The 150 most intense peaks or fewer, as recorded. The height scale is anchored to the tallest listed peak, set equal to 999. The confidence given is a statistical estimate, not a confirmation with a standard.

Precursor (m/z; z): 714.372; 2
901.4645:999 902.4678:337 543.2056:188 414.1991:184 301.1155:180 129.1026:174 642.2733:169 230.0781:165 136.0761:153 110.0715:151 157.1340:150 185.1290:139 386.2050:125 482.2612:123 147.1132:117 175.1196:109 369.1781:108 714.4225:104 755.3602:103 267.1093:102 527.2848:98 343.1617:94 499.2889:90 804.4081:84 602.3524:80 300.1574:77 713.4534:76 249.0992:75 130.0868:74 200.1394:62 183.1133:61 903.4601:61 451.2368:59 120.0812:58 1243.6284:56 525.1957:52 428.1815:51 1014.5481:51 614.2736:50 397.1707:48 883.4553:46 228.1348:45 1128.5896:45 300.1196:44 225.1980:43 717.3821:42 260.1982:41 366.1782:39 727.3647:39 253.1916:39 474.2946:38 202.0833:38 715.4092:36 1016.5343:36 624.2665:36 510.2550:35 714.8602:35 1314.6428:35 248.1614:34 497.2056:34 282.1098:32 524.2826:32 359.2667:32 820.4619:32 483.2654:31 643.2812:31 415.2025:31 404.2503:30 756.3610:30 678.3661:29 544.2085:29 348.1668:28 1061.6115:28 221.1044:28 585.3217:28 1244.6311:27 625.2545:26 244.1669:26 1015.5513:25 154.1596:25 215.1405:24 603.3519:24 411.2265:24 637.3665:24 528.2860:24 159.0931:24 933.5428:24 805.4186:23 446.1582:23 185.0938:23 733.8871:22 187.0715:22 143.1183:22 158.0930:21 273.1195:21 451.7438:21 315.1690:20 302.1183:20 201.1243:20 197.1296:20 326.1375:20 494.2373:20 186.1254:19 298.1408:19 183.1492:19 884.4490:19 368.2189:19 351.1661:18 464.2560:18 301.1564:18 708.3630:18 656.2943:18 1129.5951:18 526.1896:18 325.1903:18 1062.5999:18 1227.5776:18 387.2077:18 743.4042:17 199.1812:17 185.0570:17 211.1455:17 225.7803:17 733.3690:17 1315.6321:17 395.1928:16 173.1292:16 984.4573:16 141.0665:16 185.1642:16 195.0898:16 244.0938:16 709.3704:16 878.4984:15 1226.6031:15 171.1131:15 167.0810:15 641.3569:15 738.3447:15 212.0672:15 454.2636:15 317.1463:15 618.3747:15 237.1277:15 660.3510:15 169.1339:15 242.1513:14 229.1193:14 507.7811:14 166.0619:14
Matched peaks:
y1: 147.1132
y2: 260.1982
y3: 359.2667
y4: 474.2946
y5: 602.3524
y6: 717.3821
y7: 804.4081
y8: 901.4645
y8^2: 451.2368
y9: 1014.5481
y9^2: 507.7811
y10: 1128.5896
y11: 1243.6284
y12: 1314.6428
b2: 185.1290
b3: 300.1574
b4: 414.1991
b5: 527.2848
y1-H2O: 129.1026
y1-NH3: 130.0868
y5-NH3: 585.3217
y8-H2O: 883.4553
y11-NH3: 1226.6031
b4-NH3: 397.1707
b5-NH3: 510.2550
a2: 157.1340
a4: 386.2050
a5: 499.2889
int PSD-H2O: 282.1098
int PSD: 300.1196
int AN[Deamidated]N: 301.1155
int NLP: 325.1903
int N[Deamidated]NL: 343.1617
int PSDQ: 428.1815
int PSDQD: 543.2056
int PSDQDV: 642.2733
int AN[Deamidated]N isotope: 302.1183
a4 isotope: 387.2077
b4 isotope: 415.2025
b5 isotope: 528.2860
int PSDQD isotope: 544.2085
y5 isotope: 603.3519
int PSDQDV isotope: 643.2812
y7 isotope: 805.4186
y8 isotope: 902.4678
y9 isotope: 1015.5513
y10 isotope: 1129.5951
y11 isotope: 1244.6311
Top hit: IAN[Deamidated]NLPSDQDVIK
Posterior probability: 0.99
Calculated monoisotopic mass: 1426.7304 Da
Matched intensity: 55%
Precursor neutral mass: 1426.729 Da
Order not fixed by the main ion series: none

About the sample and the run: The sample was digested using trypsin. Fragmentation: HCD.